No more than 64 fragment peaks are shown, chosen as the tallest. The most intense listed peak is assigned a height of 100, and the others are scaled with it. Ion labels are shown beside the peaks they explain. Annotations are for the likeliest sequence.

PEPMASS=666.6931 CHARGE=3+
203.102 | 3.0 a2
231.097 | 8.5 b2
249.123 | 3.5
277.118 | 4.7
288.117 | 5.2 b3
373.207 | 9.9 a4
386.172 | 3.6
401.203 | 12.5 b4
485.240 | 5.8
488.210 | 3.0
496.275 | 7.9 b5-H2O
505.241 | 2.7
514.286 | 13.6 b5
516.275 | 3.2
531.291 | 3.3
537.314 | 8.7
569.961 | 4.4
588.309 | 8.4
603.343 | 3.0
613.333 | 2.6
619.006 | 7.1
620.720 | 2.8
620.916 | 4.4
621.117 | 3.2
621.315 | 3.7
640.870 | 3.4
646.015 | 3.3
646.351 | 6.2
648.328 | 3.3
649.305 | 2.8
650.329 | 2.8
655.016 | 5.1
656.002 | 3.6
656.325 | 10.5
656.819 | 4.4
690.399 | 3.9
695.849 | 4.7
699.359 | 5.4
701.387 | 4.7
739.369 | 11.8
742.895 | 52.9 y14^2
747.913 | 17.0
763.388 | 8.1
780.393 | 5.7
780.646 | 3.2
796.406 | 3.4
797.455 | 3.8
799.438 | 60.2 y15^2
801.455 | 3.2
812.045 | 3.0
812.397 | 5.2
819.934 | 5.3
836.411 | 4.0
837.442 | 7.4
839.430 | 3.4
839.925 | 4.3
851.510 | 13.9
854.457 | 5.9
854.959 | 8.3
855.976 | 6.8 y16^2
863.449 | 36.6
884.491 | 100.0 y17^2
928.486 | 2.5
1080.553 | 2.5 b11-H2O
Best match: TEGIIPALESSHAVAYALR
Conf.: 0.60
Close rivals: another sequence or form, 0.40

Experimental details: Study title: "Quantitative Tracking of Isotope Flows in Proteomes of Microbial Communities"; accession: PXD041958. The study develops a proteomic stable isotope probing method that identifies and quantifies 15N incorporation into thousands of proteins from microbial community samples. It was validated with acid mine drainage biofilm standards of known 15N enrichment and then used to follow 15N flow from established into regrowing biofilms over time. These runs are repeat injections of one dynamic SIP sample at the first time point. Conditions of this sample: organism: acid mine drainage microbial community; material: biofilm; time: time point 0; setting: laboratory bioreactor, 40 °C, aerobic. The protein sample was treated with trypsin for digestion. Instrument: LTQ Orbitrap Velos (fragmentation by CID).